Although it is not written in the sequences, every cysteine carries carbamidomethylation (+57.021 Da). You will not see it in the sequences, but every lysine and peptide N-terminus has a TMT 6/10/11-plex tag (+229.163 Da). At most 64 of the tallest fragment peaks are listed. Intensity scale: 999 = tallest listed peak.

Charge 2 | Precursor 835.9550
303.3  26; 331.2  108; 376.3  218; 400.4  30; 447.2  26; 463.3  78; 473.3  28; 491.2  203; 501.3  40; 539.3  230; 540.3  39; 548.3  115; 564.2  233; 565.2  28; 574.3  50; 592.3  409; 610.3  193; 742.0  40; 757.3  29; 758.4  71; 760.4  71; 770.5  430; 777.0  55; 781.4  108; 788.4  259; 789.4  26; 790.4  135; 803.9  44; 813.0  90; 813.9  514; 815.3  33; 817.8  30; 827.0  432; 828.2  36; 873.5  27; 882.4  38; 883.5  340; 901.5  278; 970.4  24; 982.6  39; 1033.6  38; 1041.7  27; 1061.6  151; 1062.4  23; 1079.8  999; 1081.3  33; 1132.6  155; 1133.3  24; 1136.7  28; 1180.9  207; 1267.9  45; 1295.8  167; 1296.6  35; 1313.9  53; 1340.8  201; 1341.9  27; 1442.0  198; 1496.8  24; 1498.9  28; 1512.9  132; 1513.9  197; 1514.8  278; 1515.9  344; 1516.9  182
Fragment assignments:
1079.8  y(7)
827.0  precursor-H2O^2
770.5  y(4)
592.3  b(3)
883.5  y(5)
901.5  b(6)
788.4  b(5)
564.2  a(3)
539.3  y(2)
376.3  y(1)
491.2  b(2)
1340.8  y(9)
610.3  y(3)
1295.8  b(9)
1132.6  b(8)
1061.6  b(7)
331.2  b(1)
463.3  a(2)
760.4  a(5)
574.3  b(3)-H2O
982.6  y(6)
1033.6  a(7)
1296.6  b(9)+i
473.3  b(2)-H2O
873.5  a(6)
1341.9  y(9)+i
303.3  a(1)
789.4  b(5)+i
1062.4  b(7)+i
Proposed sequence: TCTPVLCAYK (very high, 99%)
Mods: only the fixed ones | Chemical formula: C68[13C]8H125N15[15N]2O20S2 | Mass error: +1.0 ppm | Bond coverage: 9 of 9 | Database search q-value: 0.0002 | Precursor neutral mass: 1669.895 Da | Order taken from the database: none

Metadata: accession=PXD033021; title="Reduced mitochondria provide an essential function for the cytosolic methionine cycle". Taxon: Paratrimastix pyriformis. Recorded for this sample: material: cells; tmt channels: differential centrifugation subcellular fractions (LOPIT). Proteolysis: trypsin. Which instrument and fragmentation? Orbitrap Fusion and CID. Fragment masses are of low resolution, good to about 0.5 m/z.